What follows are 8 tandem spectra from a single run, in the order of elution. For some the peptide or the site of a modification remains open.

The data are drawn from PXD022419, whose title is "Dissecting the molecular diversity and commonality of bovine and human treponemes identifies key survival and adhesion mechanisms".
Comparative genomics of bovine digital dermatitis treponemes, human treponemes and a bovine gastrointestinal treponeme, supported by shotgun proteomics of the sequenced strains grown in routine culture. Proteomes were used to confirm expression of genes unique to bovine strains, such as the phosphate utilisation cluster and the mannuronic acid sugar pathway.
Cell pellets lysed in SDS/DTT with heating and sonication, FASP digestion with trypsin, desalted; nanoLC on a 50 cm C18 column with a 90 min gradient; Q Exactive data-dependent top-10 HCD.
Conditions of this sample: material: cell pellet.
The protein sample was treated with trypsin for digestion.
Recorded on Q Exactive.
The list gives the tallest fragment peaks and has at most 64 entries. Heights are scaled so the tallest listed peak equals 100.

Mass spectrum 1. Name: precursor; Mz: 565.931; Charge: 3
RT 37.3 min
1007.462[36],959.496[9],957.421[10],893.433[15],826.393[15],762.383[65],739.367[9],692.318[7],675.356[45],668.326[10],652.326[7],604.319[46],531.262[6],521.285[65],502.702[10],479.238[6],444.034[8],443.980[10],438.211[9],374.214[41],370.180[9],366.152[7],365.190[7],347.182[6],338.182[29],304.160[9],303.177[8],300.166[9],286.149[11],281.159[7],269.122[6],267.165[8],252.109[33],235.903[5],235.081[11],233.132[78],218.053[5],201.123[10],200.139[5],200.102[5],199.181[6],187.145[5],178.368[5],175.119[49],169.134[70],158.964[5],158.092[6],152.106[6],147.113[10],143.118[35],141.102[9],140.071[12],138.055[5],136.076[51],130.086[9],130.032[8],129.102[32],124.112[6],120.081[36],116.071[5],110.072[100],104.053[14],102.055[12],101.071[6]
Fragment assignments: y1 = 175.119, y2 = 303.177, y3 = 374.214, y4 = 521.285, y5 = 668.326, y6 = 739.367, y6 2+ = 370.180, y7 = 826.393, b8 = 957.421, y1-NH3 = 158.092, y2-NH3 = 286.149, y5-CH4SO = 604.319, y6-CH4SO = 675.356, y6-CH4SO 2+ = 338.182, b8-CH4SO = 893.433, internal-INH = 365.190, internal-NHN = 366.152, internal-INHN = 479.238, imm(Q) = 101.071, imm(M) = 104.053, imm(H) = 110.072, imm(F) = 120.081
Match: MIINHNM[Oxidation]SAM[Oxidation]FAQR
Confidence: more likely than not
Not ruled out: M[Oxidation]IINHNMSAM[Oxidation]FAQR, less likely
Localization is not certain.

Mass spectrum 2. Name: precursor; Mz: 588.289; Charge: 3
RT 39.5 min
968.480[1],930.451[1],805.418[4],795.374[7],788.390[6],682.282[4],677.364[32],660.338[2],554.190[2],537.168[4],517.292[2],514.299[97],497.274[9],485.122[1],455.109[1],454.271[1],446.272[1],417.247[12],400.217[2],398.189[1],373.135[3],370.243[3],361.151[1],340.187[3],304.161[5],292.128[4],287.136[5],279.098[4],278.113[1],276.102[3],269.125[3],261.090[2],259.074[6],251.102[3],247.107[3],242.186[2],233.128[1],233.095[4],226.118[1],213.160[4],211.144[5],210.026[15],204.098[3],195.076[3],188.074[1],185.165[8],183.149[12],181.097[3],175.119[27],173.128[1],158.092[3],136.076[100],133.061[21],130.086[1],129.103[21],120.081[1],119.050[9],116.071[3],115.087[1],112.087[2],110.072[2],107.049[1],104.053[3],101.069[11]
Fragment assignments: y1 = 175.119, y2 = 304.161, y3 = 417.247, y4 = 514.299, y5 = 677.364, y6 = 805.418, y7 = 968.480, b2 = 242.186, b3 = 370.243, b6 = 795.374, b6 2+ = 398.189, y1-NH3 = 158.092, y2-NH3 = 287.136, y3-NH3 = 400.217, y4-NH3 = 497.274, y5-NH3 = 660.338, y6-NH3 = 788.390, internal-PI-CO = 183.149, internal-PI = 211.144, internal-YD-CO = 251.102, internal-QM[Oxidation] = 276.102, internal-YD = 279.098, internal-YQ = 292.128, internal-PIE = 340.187, internal-QM[Oxidation]YD = 554.190, imm(Q) = 101.069, imm(M) = 104.053, imm(R-NH3) = 112.087, imm(Y) = 136.076
Match: LKQM[Oxidation]YDYQYPIER
Confidence: almost certain
PTMs: oxidation on M4
Calculated mass: 1761.8396 Da
Intensity explained: 72%
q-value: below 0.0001
Residues whose order the peaks leave open: L1-K2, M4-D6

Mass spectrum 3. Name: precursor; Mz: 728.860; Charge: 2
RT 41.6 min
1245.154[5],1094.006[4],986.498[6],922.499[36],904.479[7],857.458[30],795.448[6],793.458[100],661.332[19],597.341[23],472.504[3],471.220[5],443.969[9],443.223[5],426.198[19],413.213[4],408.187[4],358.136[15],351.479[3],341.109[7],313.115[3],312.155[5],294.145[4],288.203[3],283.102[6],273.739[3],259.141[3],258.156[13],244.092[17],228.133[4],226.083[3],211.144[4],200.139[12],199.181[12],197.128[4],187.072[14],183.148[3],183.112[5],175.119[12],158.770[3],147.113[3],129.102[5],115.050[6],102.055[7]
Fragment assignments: y1 = 175.119, y5 = 661.332, y7 = 857.458, y8 = 986.498, b2 = 115.050, b3 = 244.092, b4 = 358.136, b5 = 471.220, y2-CH4SO = 258.156, y7-CH4SO = 793.458, y8-CH4SO = 922.499, b3-H2O = 226.083, b4-NH3 = 341.109, a5 = 443.223, imm(E) = 102.055
Match: GGENIEPVPIEM[Oxidation]R
Confidence: almost certain
PTMs: oxidation on M12
Calculated mass: 1455.7028 Da
Intensity explained: 61%
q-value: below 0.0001
Residues whose order the peaks leave open: P7-V8, P9-M12

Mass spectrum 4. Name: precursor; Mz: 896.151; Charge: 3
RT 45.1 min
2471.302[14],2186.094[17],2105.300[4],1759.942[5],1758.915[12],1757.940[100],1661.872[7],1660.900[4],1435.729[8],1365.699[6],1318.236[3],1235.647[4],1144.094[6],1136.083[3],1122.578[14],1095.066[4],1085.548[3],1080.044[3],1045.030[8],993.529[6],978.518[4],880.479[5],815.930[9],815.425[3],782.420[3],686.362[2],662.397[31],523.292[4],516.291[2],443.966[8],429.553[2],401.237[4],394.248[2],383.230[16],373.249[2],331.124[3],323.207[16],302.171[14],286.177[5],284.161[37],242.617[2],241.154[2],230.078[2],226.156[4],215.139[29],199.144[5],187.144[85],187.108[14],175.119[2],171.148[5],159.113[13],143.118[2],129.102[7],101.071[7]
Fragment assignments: y5 = 662.397, y8 = 993.529, y9 = 1122.578, y10 = 1235.647, y12 = 1435.729, y13 2+ = 782.420, y14 = 1660.900, y15 = 1757.940, b2 = 215.139, b3 = 302.171, b4 = 401.237, y1-H2O = 129.102, y17-NH3 2+ = 978.518, y19-NH3 2+ = 1085.548, b3-H2O = 284.161, b4-H2O = 383.230, a2 = 187.144, internal-SV-CO = 159.113, internal-VV-CO = 171.148, internal-SV = 187.108, internal-VV = 199.144, internal-PK = 226.156, internal-DN = 230.078, internal-SVV = 286.177, internal-PPK = 323.207, internal-DNT = 331.124, internal-PVYR = 516.291
Match: TLSVVVDNTPPKAEIETTEPVYRK
Confidence: highly likely
PTMs: none
Calculated mass: 2685.4225 Da
Intensity explained: 75%
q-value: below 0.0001
Residues whose order the peaks leave open: T1-L2, V5-T9, A13-E14, T17-E19, P20-K24

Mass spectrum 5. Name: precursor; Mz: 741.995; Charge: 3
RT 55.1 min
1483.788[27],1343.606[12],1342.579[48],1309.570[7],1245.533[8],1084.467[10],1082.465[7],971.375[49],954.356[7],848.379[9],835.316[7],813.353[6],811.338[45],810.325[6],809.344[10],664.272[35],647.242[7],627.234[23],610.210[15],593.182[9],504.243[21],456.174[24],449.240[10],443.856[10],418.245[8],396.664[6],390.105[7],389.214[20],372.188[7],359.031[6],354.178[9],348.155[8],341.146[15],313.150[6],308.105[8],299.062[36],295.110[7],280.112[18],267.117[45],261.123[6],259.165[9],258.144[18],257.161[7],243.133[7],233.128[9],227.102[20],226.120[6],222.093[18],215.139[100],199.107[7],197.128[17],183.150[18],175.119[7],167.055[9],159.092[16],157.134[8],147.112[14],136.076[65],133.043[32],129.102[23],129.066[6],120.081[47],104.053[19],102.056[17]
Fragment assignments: y1 = 147.112, y3 = 389.214, y4 = 504.243, y5 = 664.272, y6 = 811.338, y7 = 971.375, y8 = 1084.467, b2 = 243.133, y1-H2O = 129.102, y2-H2O = 257.161, y2-NH3 = 258.144, y3-NH3 = 372.188, y5-NH3 = 647.242, y7-NH3 = 954.356, a1 = 102.056, a2 = 215.139, internal-PEN = 341.146, internal-C[Carbamidomethyl]DN = 390.105, internal-PEND = 456.174, internal-PENDNG = 627.234, imm(F) = 120.081, imm(C(cam)) = 133.043
Match: EIPENDNGISALC[Carbamidomethyl]FC[Carbamidomethyl]DNQK
Confidence: highly likely
PTMs: carbamidomethylation on C13 and carbamidomethylation on C15
Calculated mass: 2222.9572 Da
Intensity explained: 48%
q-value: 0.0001
Residues whose order the peaks leave open: E1-I2, P3-A11, N17-Q18

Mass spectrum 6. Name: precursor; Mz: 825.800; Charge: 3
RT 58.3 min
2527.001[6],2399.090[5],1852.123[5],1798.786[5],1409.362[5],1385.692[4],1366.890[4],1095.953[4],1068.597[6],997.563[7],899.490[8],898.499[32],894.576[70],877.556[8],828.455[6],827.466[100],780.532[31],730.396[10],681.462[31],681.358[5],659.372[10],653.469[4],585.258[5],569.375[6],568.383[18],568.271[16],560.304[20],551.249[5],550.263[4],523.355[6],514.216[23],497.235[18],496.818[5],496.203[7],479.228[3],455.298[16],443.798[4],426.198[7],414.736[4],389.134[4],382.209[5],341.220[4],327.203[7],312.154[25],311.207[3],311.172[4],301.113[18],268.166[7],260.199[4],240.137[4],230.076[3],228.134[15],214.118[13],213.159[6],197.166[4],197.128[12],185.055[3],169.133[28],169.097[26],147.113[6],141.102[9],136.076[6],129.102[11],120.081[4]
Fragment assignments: y1 = 147.113, y2 = 260.199, y5 = 560.304, y6 = 659.372, y8 = 827.466, y9 = 898.499, y10 = 997.563, y11 = 1068.597, y14 = 1385.692, b4 = 455.298, b5 = 568.383, b6 = 681.462, b7 = 780.532, b8 = 894.576, y1-H2O = 129.102, b8-NH3 = 877.556, a6 = 653.469, internal-AP-CO = 141.102, internal-AP = 169.097, internal-PV-CO = 169.133, internal-PV = 197.128, internal-VL = 213.159, internal-VN = 214.118, internal-VQ = 228.134, internal-ND = 230.076, internal-APA = 240.137, internal-VAP = 268.166, internal-NDA = 301.113, internal-VNP = 311.172, internal-PVD = 312.154, internal-VQV = 327.203, internal-QVL = 341.220, internal-PAVN = 382.209, internal-NPVD = 426.198, internal-PAVND = 497.235, internal-PVDSD = 514.216, internal-PAVNDA = 568.271
Match: KVQVLIVNPVDSDAVAPAVNDAIK
Confidence: almost certain
PTMs: none
Calculated mass: 2474.3744 Da
Intensity explained: 82%
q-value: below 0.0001
Residues whose order the peaks leave open: K1-V4, P9-V10, D11-D13, P17-A18, N20-A22

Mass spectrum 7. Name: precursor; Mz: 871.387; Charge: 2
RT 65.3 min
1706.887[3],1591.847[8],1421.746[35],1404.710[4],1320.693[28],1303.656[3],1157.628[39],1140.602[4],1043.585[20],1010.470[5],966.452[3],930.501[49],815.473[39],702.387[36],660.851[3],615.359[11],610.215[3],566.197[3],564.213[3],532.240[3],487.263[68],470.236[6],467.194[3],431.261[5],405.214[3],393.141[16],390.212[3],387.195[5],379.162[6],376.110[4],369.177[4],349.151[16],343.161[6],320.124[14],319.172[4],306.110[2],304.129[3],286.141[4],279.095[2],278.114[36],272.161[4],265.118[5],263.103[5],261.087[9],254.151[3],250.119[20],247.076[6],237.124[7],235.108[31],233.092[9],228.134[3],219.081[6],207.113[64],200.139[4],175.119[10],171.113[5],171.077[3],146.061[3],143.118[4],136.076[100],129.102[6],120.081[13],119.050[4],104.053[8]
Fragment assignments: y1 = 175.119, y9 = 1010.470, imm(M) = 104.053, imm(Y) = 136.076
Match: [Gln->pyro-Glu]-QQYPTMGC[Carbamidomethyl]YGIGIDR
Confidence: about even
Probable second peptide in the scan: AYNYDMFDGITYNIDISKPAGSR [z=3] - b2 = 235.108, y3 = 319.172, b3 = 349.151, y4 = 390.212, y5 = 487.263, y6 = 615.359, y7 = 702.387, y8 = 815.473, y9 = 930.501, y10 = 1043.585, y11 = 1157.628, y12 = 1320.693, y13 = 1421.746, y15 = 1591.847

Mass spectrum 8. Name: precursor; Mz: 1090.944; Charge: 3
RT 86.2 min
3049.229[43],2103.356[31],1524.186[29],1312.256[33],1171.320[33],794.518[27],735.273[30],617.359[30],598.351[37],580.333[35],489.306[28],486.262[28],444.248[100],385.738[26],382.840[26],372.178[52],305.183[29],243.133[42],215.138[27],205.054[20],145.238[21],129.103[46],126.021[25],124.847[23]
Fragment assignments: y3 = 305.183, y5 = 489.306, y7 = 617.359, b2 = 243.133, b3 = 372.178, b5 = 598.351, y1-H2O = 129.103, b5-H2O = 580.333, a2 = 215.138
Match: IEELLLELKPDILLVYGDTNSTLAGALAASK
Confidence: about even